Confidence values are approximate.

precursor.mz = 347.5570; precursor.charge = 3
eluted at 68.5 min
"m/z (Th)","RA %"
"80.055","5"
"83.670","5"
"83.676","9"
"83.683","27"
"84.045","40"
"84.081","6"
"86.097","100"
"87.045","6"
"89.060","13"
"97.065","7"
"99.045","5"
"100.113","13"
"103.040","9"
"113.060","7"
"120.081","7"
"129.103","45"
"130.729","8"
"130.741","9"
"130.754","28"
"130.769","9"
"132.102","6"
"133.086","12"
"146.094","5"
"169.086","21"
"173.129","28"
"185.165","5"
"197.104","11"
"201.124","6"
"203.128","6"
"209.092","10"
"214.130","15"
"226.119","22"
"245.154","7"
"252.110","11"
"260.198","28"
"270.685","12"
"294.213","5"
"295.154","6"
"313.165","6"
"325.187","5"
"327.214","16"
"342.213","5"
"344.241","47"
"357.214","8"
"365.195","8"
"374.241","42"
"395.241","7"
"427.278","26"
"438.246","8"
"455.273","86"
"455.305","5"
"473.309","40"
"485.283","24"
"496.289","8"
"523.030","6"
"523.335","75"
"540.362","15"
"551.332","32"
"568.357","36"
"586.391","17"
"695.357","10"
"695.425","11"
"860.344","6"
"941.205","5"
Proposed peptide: GRLQLVNKL
Confidence: 99%
Elemental formula: C46H85N15O12
Calculated monoisotopic mass: 1039.6502 Da
Mass error: -1.0 ppm
Intensity explained: 47%
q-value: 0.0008
Source protein: Centriolin (CNTRL, Q7Z7A1)
Protein positions: 500-508
Residues whose order the peaks leave open: G1-R2
Interpreted peaks: 132.10 -> y1, 260.20 -> y2, 374.24 -> y3, 473.31 -> y4, 586.39 -> y5, 214.13 -> b2, 327.21 -> b3, 455.27 -> b4, 568.36 -> b5, 357.21 -> y3-NH3, 197.10 -> b2-NH3, 438.25 -> b4-NH3, 551.33 -> b5-NH3, 427.28 -> a4, 540.36 -> a5, 342.21 -> internal VNK, 84.05 -> imm. Q-NH3, 84.08 -> imm. K-NH3, 86.10 -> imm. L/I

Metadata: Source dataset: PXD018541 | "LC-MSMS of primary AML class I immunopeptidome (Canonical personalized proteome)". Biological source: Homo sapiens. Experimental condition: material: xenograft tumor from NSG mouse; clinical group: acute myeloid leukemia; extract: MHC class I peptides. Protease treatment was omitted before the peptides were measured. Measured on Q Exactive HF.